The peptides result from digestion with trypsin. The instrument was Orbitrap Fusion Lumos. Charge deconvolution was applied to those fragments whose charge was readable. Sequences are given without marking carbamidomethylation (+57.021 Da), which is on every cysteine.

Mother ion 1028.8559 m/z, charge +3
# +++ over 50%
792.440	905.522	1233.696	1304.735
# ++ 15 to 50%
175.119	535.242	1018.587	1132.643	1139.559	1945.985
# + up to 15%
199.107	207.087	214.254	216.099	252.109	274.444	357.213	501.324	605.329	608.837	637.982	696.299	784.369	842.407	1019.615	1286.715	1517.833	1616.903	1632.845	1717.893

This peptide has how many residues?
Residues: 26.

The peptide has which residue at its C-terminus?
R (arginine).

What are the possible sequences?
KEVFTPWHNPSEDNVATNLIYQQVVR
Reliability: confident
Also possible: nothing close

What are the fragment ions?
175.119 [y(1)], 199.107 [TP internal], 216.099 [TN internal], 252.109 [HN internal], 357.213 [b(3)], 501.324 [y(4)], 535.242 [PWHN internal], 605.329 [b(5)], 608.837 [y(10)-NH3(2+)], 784.369 [b(13)(2+)], 792.440 [y(6)], 905.522 [y(7)], 1018.587 [y(8)], 1132.643 [y(9)], 1139.559 [b(9)], 1233.696 [y(10)], 1286.715 [y(11)-H2O], 1304.735 [y(11)], 1517.833 [y(13)], 1632.845 [y(14)], 1945.985 [y(17)]

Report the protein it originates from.
Unconventional myosin-VIIa (Myo7a, P97479, Mus musculus), residues 1348 to 1373.

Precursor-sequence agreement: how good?
Computed m/z 1028.8561, giving -0.2 ppm error.